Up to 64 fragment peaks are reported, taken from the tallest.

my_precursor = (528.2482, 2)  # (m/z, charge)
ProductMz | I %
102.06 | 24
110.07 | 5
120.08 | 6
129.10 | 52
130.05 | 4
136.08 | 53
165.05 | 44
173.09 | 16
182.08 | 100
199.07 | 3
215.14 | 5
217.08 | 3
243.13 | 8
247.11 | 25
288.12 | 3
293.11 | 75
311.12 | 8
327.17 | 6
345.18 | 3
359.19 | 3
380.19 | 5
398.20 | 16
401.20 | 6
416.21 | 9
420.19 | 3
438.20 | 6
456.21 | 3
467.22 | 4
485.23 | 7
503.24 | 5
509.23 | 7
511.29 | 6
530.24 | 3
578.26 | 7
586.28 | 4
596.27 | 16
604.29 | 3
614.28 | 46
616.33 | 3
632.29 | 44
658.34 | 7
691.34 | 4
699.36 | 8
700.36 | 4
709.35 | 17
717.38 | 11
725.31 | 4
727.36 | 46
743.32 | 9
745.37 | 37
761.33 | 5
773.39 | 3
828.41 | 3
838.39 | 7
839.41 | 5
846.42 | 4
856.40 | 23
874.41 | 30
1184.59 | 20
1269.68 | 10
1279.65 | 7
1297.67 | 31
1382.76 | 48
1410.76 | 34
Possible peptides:
1. ESKASEIEY, confident, 99%
Modifications: none; Precursor error: -0.0 ppm; Matched intensity: 57%; Cleavages seen: 7 of 8; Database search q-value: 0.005; Source protein: Nesprin-1 (SYNE1, Q8NF91); Neutral mass: 1054.482 Da
Ion assignments:
102.06: a1
136.08: immonium Y
182.08: y1
199.07: b2-H2O
215.14: int EI-CO
217.08: b2
243.13: int EI
288.12: int ASE
293.11: y2-H2O
311.12: y2
327.17: b3-H2O
345.18: b3
398.20: b4-H2O
401.20: int ASEI
416.21: b4
485.23: b5-H2O
503.24: b5
604.29: a6
614.28: b6-H2O
632.29: b6
717.38: a7
727.36: b7-H2O
745.37: b7
839.41: y7
846.42: a8
856.40: b8-H2O
874.41: b8

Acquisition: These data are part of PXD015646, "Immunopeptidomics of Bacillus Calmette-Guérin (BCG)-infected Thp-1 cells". PMA-differentiated THP-1 cells infected with BCG-GFP; lysis, immunoprecipitation with W6/32 (HLA class I), acid elution, RP-HPLC cleanup into two pooled fractions (odd/even); nanoLC-MS/MS on Orbitrap Fusion Lumos, HCD, searched with no enzyme specificity. The sample: organism: Homo sapiens infected with Mycobacterium bovis BCG; strain: THP-1; material: macrophage-like cells (PMA-differentiated); treatment: infection with BCG-GFP; extract: HLA class I-bound peptides (W6/32 immunoprecipitation); fraction: pooled odd HPLC fractions. Measurement was carried out with no protease digestion. Tandem mass spectra were obtained on Orbitrap Fusion Lumos.